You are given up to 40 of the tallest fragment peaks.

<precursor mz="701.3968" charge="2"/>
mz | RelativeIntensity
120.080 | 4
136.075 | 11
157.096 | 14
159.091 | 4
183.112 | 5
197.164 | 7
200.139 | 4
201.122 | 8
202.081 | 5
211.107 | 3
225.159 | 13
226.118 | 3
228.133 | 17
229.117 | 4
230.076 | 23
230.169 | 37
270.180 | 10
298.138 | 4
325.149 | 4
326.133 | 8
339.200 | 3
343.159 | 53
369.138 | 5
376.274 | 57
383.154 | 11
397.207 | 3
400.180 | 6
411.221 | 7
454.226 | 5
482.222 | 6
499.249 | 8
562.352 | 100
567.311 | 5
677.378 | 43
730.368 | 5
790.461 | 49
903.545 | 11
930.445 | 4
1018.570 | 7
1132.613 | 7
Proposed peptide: GVINDILDWK(tmt) (99%)
Modifications: a TMT 6/10/11-plex tag on K10
Chemical formula: C62[13C]4H105N14[15N]O18
Calculated monoisotopic mass: 1400.7867 Da
Bond coverage: 8 of 9
Protein match: Acetyl-CoA carboxylase 1 (Acaca, Q5SWU9)
Location: 2199-2208
Assigned peaks:
  376.274 y1 +K(tmt)
  562.352 y2 +W
  677.378 y3 +D
  790.461 y4 +L
  903.545 y5 +I
  1018.570 y6 +D
  1132.613 y7 +N
  157.096 b2 +GV
  270.180 b3 +I
  499.249 b5 +ND
  482.222 b5-NH3
  200.139 int(IN-CO)
  201.122 int(DI-CO)
  202.081 int(ND-CO)
  228.133 int(IN)
  229.117 int(DI)
  230.076 int(ND)
  343.159 int(IND)
  159.091 imm. W
  230.169 tag ion

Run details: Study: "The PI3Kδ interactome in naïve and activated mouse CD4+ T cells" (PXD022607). Organism(s): Mus musculus. The proteins had been digested by trypsin. How were the spectra acquired? On Q Exactive Plus, using HCD.